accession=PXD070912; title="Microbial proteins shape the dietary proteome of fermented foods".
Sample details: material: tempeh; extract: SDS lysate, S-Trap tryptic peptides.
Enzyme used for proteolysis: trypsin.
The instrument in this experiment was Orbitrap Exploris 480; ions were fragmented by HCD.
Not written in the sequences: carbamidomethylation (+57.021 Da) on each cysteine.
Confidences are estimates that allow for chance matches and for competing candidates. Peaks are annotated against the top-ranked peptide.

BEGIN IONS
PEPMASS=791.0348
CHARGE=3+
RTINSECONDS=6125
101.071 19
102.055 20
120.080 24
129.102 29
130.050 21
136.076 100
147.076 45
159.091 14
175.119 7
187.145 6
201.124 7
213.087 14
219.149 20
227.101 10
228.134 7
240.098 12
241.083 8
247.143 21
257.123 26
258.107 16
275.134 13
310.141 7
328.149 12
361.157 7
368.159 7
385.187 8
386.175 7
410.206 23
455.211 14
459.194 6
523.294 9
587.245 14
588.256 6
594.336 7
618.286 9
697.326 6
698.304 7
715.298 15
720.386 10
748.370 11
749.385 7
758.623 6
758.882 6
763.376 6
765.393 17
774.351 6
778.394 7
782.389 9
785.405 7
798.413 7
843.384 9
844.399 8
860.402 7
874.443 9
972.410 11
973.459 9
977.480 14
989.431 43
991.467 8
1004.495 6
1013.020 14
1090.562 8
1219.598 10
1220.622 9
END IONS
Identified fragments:
  147.08 y1
  275.13 y2
  989.43 y8
  247.14 b2
  410.21 b3
  523.29 b4
  594.34 b5
  765.39 b7
  977.48 b9
  1090.56 b10
  1219.60 b11
  130.05 y1-NH3
  257.12 y2-H2O
  258.11 y2-NH3
  972.41 y8-NH3
  748.37 b7-NH3
  219.15 a2
  213.09 internal PD
  227.10 internal PE
  310.14 internal PET-H2O
  328.15 internal PET
  455.21 internal PDIE
  587.25 internal PETMQ
  101.07 imm Q
  102.06 imm E
  120.08 imm F
  136.08 imm Y
Rank 1: VFYLAGNPDIEYPETMQQQQ
Match probability: 0.99
Chemical formula: C106H155N25O35S; Calculated monoisotopic mass: 2370.0838 Da; Explained intensity: 64%; Precursor neutral mass: 2370.083 Da; Peptide ends: one end was not made by the enzyme; Residues the ladder does not order: V1-F2, G6-N7, P8-D9, P13-Q18